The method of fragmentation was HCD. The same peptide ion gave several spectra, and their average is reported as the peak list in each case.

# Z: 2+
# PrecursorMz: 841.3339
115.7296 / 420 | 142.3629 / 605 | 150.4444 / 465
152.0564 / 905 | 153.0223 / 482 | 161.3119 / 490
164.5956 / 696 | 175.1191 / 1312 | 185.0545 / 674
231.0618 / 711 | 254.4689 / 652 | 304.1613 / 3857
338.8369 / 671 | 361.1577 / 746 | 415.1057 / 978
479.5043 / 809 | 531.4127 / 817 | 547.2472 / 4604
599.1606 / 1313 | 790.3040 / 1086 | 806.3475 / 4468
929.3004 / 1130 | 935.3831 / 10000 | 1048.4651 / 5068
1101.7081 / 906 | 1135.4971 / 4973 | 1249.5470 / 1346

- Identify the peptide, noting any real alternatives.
  DDSDNSIEC[Carbamidomethyl]VNEER, 99%

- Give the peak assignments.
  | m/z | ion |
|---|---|
| 935.38 | y7 |
| 1048.47 | y8 |
| 1135.50 | y9 |
| 547.25 | y4 |
| 806.35 | y6 |
| 304.16 | y2 |
| 1249.55 | y10 |
| 175.12 | y1 |
| 415.11 | b4-H2O |
| 231.06 | b2 |